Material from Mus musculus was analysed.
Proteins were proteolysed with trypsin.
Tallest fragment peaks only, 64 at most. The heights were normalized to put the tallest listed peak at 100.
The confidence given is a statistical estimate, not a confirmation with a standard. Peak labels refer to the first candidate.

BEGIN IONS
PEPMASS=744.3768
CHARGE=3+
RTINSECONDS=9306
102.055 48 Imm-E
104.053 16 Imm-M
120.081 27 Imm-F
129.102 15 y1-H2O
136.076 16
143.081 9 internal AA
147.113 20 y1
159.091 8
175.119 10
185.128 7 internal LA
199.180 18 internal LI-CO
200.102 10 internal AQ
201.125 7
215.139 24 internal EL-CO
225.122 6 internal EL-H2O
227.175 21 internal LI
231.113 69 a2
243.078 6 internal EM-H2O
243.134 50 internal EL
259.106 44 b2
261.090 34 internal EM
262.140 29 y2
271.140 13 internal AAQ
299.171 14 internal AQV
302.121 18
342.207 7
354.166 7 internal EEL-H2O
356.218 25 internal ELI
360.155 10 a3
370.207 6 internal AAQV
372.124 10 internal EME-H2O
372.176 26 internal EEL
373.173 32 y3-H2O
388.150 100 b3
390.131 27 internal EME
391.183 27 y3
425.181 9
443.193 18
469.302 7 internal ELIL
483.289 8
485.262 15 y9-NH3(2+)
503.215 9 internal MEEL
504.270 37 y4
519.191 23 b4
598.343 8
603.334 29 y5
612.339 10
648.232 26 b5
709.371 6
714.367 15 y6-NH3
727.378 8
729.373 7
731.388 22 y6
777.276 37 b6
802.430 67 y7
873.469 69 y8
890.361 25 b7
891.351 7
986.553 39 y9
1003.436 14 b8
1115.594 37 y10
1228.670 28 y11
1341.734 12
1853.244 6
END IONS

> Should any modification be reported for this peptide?
Yes, as follows: cyclisation to pyroglutamate on the N-terminus.

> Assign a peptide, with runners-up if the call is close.
[-17.0265]-QFEMEELILELAAQVLEDK
Assignment confidence: very strong, 99%
Also possible: none found

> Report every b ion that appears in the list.
b2, b3, b4, b5, b6, b7 and b8.

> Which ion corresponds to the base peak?
The ion b3 gives the peak at m/z 388.150; it corresponds to the first 3 residues (QFE), charge 1+.

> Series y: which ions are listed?
y1, y2, y3, y4, y5, y6, y7, y8, y9, y10 and y11.